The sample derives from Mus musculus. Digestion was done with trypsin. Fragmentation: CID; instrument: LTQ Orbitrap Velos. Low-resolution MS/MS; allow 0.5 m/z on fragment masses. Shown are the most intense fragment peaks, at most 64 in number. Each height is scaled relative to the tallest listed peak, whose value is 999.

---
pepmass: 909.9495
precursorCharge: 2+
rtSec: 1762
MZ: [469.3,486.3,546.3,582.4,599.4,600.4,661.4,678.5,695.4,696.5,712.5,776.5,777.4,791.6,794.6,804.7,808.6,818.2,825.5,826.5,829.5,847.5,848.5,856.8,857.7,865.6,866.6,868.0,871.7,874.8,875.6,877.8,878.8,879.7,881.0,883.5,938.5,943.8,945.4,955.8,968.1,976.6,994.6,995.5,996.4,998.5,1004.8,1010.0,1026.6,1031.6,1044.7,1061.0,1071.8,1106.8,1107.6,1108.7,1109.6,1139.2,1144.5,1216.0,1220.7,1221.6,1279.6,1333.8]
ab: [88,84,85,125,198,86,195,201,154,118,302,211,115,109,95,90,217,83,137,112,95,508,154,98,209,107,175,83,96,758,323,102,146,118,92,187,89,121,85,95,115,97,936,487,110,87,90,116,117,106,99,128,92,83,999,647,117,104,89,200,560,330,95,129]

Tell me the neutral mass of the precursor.
1817.884 Da [(m/z − 1.00728) × 2].

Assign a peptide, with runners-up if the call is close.
1. NENQLIIFADDTYPR[Label:13C(6)15N(4)] (99%)

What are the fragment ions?
469.3 [b4-NH3+] | 486.3 [b4+] | 546.3 [y4+] | 582.4 [b5-NH3+] | 599.4 [b5+] | 600.4 [b5+ M+1] | 661.4 [y5+] | 695.4 [b6-NH3+] | 712.5 [b6+] | 776.5 [y6+] | 777.4 [y6+ M+1] | 825.5 [b7+] | 847.5 [y7+] | 848.5 [y7+ M+1] | 994.6 [y8+] | 995.5 [y8+ M+1] | 1026.6 [b9-NH3+] | 1107.6 [y9+] | 1108.7 [y9+ M+1] | 1220.7 [y10+] | 1221.6 [y10+ M+1] | 1333.8 [y11+]

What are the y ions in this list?
y4, y5, y6, y7, y8, y9, y10 and y11.

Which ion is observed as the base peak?
m/z 1107.6: y9+, the last 9 residues (IFADDTYPR), charge 1+.